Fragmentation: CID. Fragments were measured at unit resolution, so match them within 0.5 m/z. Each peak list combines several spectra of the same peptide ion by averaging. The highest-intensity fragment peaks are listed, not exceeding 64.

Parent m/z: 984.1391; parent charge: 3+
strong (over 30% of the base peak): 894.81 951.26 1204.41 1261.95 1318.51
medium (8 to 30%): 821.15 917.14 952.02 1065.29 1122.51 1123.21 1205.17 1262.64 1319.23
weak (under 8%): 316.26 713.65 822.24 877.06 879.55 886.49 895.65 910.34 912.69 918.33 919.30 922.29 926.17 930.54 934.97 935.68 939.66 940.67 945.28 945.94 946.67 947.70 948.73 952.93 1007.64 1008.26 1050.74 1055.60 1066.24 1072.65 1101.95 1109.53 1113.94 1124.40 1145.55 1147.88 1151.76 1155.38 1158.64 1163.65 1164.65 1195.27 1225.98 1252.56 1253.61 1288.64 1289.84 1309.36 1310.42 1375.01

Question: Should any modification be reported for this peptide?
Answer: No reportable modification.

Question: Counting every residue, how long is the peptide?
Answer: A total of 25 residues.

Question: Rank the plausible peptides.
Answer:
  SDIIDYDDLLFTNHPSIELMENLDK, probability 0.99

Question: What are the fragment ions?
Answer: [(713.65, "y12 2+"), (821.15, "y14 2+"), (894.81, "y15 2+"), (951.26, "y16 2+"), (1007.64, "y17 2+"), (1065.29, "y18 2+"), (1122.51, "y19 2+"), (1204.41, "y20 2+"), (1261.95, "y21 2+"), (1318.51, "y22 2+"), (917.14, "y23 3+"), (316.26, "b3"), (1163.65, "b10"), (919.30, "b8-H2O"), (1145.55, "b10-H2O"), (1164.65, "b10 13C")]